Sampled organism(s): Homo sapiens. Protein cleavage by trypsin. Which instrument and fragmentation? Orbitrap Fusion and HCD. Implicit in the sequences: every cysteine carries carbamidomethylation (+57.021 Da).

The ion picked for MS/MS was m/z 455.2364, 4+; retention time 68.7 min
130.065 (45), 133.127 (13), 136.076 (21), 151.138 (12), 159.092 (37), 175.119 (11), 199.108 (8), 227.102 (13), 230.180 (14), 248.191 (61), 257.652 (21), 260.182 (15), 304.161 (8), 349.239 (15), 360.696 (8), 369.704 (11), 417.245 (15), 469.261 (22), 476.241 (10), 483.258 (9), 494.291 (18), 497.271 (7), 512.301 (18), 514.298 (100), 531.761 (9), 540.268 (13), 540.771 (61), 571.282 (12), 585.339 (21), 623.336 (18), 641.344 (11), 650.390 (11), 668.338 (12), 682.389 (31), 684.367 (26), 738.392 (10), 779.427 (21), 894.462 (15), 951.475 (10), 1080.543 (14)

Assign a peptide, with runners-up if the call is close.
#1 R(+6)PK(+4)EEEWDPEYTPK(+4)	0.99

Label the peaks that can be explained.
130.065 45 ?
133.127 13 y(1)-H2O
136.076 21 Imm-Y
151.138 12 y(1)
159.092 37 Imm-W
175.119 11 ?
199.108 8 TP internal
227.102 13 PE internal
230.180 14 y(2)-H2O
248.191 61 y(2)
257.652 21 ?
260.182 15 b(2)
304.161 8 ?
349.239 15 y(3)
360.696 8 y(6)-H2O²⁺
369.704 11 y(6)²⁺
417.245 15 ?
469.261 22 ?
476.241 10 ?
483.258 9 b(7)²⁺
494.291 18 y(4)-H2O
497.271 7 ?
512.301 18 y(4)
514.298 100 ?
531.761 9 b(8)-H2O²⁺
540.268 13 ?
540.771 61 b(8)²⁺
571.282 12 ?
585.339 21 ?
623.336 18 y(5)-H2O
641.344 11 y(5)
650.390 11 b(5)
668.338 12 ?
682.389 31 ?
684.367 26 ?
738.392 10 y(6)
779.427 21 b(6)
894.462 15 ?
951.475 10 ?
1080.543 14 b(8)

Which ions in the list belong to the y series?
y1, y2, y3, y4, y5 and y6.

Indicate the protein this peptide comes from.
Bcl-2-associated transcription factor 1 (BCLAF1, Q9NYF8), residues 829 to 842.